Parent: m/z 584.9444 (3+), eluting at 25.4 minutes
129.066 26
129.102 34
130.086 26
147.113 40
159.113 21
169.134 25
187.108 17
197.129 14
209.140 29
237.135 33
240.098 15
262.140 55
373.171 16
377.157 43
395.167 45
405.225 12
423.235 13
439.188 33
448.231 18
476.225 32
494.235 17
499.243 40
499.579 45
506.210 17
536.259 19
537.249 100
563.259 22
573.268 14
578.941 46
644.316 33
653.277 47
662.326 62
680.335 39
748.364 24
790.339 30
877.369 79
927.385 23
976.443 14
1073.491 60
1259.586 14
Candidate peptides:
1. EQHVSVPVSHFDEDK: 99%
Molecular formula: C76H113N21O27; Calculated mass: 1751.8115 Da; Precursor error: -0.1 ppm; Share of listed intensity explained: 89%; Protein match: Glutamine synthetase (glnA1, Q0K990); Species: Cupriavidus necator
What each peak is:
129.066 26 ?
129.102 34 y1-H2O
130.086 26 y1-NH3
147.113 40 y1
159.113 21 int(VS-CO)
169.134 25 int(VP-CO)
187.108 17 int(VS)
197.129 14 int(VP)
209.140 29 int(HV-CO)
237.135 33 int(HV)
240.098 15 b2-H2O
262.140 55 y2
373.171 16 y3-H2O
377.157 43 b3-H2O
395.167 45 b3
405.225 12 ?
423.235 13 int(HVSV)
439.188 33 y7++
448.231 18 ?
476.225 32 b4-H2O
494.235 17 b4
499.243 40 y13+++
499.579 45 y13+++ 13C
506.210 17 y4
536.259 19 ?
537.249 100 y9++
563.259 22 b5-H2O
573.268 14 ?
578.941 46 p-H2O+++
644.316 33 ?
653.277 47 y5
662.326 62 b6-H2O
680.335 39 b6
748.364 24 y13++
790.339 30 y6
877.369 79 y7
927.385 23 ?
976.443 14 y8
1073.491 60 y9
1259.586 14 y11

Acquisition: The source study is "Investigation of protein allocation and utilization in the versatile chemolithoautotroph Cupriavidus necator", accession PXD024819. The origin of the sample is Cupriavidus necator H16. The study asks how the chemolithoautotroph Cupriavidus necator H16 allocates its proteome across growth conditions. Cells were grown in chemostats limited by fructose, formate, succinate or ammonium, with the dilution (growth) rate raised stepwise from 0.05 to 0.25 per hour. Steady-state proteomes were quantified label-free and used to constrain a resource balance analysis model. Recorded for this sample: strain: H16 (DSM 428); genome: GCA_000009285.2; material: whole cells; setting: chemostat steady state; medium: minimal medium, ammonium limitation (fructose carbon source); dilution rate: 0.25 per hour. Protein cleavage by trypsin. Mass spectrometer Q Exactive HF, fragmentation HCD.